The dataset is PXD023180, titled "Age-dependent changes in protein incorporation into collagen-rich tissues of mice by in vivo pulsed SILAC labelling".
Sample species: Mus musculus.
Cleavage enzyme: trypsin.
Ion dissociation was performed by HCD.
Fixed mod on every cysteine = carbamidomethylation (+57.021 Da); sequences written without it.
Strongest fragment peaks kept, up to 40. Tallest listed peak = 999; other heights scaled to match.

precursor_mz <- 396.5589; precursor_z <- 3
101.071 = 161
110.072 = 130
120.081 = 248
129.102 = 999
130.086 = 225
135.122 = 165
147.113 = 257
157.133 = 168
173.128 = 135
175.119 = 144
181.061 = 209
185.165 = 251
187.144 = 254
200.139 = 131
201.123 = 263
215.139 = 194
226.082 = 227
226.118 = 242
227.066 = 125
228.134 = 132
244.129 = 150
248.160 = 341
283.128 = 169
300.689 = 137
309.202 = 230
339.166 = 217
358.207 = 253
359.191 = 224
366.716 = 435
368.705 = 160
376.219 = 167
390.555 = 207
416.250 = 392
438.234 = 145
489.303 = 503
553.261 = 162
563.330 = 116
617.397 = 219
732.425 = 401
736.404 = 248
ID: QDLVDKLQTK
Probability: 0.99
Theoretical neutral mass: 1186.6558 Da
Bonds covered: 7 of 9
Organism: Mus musculus
Neutral mass: 1186.655 Da
Specificity: one end was not made by the enzyme
Peaks accounted for:
147.113,y1
248.160,y2
376.219,y3
489.303,y4
617.397,y5
309.202,y5^2
732.425,y6
366.716,y6^2
416.250,y7^2
129.102,y1-H2O
130.086,y1-NH3
358.207,y3-H2O
359.191,y3-NH3
300.689,y5-NH3^2
226.082,b2-H2O
227.066,b2-NH3
339.166,b3-H2O
438.234,b4-H2O
553.261,b5-H2O
101.071,a1
390.555,prec-H2O^3
244.129,int DK